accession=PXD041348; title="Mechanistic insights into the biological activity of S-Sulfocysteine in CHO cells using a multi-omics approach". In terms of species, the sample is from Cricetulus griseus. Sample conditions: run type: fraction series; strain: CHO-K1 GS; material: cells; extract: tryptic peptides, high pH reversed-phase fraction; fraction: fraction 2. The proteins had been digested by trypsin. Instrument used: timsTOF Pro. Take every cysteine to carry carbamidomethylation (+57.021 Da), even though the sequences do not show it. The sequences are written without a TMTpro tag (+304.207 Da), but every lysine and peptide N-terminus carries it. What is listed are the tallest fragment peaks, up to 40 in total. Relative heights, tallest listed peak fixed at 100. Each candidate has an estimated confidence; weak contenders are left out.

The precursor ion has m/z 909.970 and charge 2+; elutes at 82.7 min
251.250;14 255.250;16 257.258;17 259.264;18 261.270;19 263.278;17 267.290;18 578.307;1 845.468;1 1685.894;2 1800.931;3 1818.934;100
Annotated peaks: 1685.89 b_10 | 1818.93 parent
Plausible peptides:
* ADAFTAEKNED (tentative, 60%)
Observed mass: 1817.925 Da